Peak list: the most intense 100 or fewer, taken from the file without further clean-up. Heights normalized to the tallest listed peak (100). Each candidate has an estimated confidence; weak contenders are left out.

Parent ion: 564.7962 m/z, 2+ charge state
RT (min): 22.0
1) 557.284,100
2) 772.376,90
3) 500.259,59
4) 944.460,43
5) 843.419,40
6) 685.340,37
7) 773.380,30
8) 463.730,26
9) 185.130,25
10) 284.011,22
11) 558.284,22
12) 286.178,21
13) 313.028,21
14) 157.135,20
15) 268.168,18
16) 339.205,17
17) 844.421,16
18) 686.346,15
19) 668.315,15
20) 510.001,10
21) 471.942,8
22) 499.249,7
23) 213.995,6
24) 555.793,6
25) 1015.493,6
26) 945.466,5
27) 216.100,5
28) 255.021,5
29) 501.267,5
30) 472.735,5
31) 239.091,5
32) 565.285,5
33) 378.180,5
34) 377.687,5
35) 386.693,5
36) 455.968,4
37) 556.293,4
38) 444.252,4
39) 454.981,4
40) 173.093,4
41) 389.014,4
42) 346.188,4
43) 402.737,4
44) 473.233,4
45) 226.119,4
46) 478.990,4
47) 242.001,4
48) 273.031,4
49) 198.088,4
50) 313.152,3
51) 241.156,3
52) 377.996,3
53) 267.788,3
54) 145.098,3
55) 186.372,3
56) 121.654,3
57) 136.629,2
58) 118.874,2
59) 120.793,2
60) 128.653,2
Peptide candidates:
1. LATASQGPGGGGR (confident)
Modifications: none
Mass error: +8.4 ppm
Cleavages seen: 8 of 12
Source protein: TBC1 domain family member 25 (TBC1D25, Q3MII6)
Residues: 488-500
Taxon: Homo sapiens
Measured neutral mass: 1127.578 Da
Residues the ladder does not order: P8-G9, G10-R13
Peak annotations:
145.098  int(AT-CO)
157.135  a2
173.093  int(AT)
185.130  b2
198.088  int(SQ-H2O)
216.100  int(SQ)
268.168  b3-H2O
286.178  b3
339.205  b4-H2O
346.188  y4
377.687  y9-H2O++
378.180  y9-NH3++
386.693  y9++
444.252  b5
463.730  y11-H2O++
472.735  y11++
473.233  y11++ iso1
499.249  y12-H2O++
500.259  y6
501.267  y6 iso1
555.793  precursor-H2O++
556.293  precursor-H2O++ iso1
557.284  y7
558.284  y7 iso1
668.315  y8-NH3
685.340  y8
686.346  y8 iso1
772.376  y9
773.380  y9 iso1
843.419  y10
844.421  y10 iso1
944.460  y11
945.466  y11 iso1
1015.493  y12

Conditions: Sample from Homo sapiens. Fragmentation by HCD.